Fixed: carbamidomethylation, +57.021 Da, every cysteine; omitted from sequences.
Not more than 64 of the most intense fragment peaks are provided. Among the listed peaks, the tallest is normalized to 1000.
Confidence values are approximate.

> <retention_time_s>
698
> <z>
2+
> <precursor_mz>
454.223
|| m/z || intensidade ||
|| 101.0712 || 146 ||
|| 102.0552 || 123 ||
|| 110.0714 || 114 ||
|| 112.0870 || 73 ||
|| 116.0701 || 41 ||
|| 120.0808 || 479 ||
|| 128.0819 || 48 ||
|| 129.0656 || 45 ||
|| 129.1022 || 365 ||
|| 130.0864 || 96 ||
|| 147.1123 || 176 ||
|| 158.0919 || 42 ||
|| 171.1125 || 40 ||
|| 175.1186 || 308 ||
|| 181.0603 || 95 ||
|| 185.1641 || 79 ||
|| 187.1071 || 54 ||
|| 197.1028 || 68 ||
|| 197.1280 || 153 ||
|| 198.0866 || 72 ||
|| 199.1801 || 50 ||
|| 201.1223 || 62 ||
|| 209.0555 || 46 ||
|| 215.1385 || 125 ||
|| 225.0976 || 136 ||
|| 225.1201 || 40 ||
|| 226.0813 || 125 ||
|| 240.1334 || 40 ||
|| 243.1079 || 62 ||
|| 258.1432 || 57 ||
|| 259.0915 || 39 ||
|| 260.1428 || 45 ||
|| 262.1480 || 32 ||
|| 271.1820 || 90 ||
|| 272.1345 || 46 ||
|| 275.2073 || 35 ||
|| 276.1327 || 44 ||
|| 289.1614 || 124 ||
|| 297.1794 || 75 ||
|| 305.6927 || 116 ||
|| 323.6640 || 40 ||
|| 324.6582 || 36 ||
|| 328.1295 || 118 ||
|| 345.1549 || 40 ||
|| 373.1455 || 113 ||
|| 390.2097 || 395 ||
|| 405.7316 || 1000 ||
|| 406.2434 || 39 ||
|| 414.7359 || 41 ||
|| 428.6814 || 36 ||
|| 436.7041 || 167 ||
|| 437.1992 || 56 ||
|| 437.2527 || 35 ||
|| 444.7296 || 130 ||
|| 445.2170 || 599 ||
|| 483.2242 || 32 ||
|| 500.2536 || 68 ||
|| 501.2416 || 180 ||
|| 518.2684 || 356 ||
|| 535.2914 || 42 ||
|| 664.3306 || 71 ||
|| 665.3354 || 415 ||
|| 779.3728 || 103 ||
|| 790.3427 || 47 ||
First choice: QNFQTNR
Confidence: very high
PTMs: none
Calculated mass: 906.4308 Da
Bond coverage: 6 of 6
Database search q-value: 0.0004
Protein's organism: Marchantia polymorpha
Precursor neutral mass: 906.431 Da
Residues whose order the peaks leave open: none
Assigned peaks: 175.1186 y1; 289.1614 y2; 390.2097 y3; 518.2684 y4; 665.3354 y5; 779.3728 y6; 243.1079 b2; 158.0919 y1-NH3; 272.1345 y2-NH3; 500.2536 y4-H2O; 501.2416 y4-NH3; 324.6582 y5-NH3++; 225.0976 b2-H2O; 226.0813 b2-NH3; 373.1455 b3-NH3; 101.0712 a1; 445.2170 p-H2O++; 276.1327 int. FQ; 112.0870 immonium R-NH3; 120.0808 immonium F

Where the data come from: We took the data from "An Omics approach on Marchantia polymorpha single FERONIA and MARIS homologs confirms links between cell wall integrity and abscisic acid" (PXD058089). The sample originates from Marchantia polymorpha. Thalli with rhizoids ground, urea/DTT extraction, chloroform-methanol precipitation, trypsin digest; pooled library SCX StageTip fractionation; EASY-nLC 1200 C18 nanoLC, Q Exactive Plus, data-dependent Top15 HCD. Conditions of this sample: run type: fraction series; material: thallus with rhizoids; pooled conditions: Tak-1, Tak-2, Mpfer-1, Mpmri-1; extract: strong cation exchange fractionation; fraction: SCX fraction 7. Cleaved with trypsin. Which instrument and fragmentation? Q Exactive Plus and HCD.